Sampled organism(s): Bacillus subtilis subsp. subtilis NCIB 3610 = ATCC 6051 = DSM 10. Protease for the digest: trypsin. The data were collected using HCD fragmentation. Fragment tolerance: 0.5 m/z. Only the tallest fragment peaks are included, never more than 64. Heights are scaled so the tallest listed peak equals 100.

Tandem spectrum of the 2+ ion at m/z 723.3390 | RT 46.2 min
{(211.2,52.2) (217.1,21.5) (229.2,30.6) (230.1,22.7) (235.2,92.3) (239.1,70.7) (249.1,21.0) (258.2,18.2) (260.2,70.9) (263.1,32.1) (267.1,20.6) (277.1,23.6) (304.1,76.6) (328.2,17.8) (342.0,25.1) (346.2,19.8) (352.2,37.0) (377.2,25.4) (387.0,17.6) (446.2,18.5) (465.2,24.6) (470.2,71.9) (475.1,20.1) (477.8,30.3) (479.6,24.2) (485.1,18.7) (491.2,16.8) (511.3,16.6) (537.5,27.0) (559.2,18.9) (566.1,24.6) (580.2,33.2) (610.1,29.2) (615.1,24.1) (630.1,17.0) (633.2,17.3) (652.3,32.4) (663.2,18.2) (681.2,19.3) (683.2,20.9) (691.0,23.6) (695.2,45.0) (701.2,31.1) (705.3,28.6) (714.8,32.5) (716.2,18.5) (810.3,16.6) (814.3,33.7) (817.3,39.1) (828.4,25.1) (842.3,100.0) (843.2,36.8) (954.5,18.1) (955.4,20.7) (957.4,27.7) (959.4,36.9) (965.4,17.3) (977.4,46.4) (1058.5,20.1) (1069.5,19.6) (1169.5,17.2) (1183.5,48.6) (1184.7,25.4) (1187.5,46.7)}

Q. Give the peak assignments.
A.
842.3,y6
235.2,a2
304.1,y2
1183.5,y9
695.2,y5
843.2,y6 isotope
714.8,precursor-H2O++
263.1,b2
1184.7,y9 isotope
377.2,b3
955.4,y7
1069.5,y8
491.2,b4

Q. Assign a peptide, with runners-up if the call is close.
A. YVNNIFEFDER (confidence 99%)

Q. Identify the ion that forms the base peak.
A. The m/z 842.3 peak is y6, meaning the last 6 residues (FEFDER), charge 1+.

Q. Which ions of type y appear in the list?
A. y2, y5, y6, y7, y8 and y9.

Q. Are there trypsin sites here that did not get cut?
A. None present.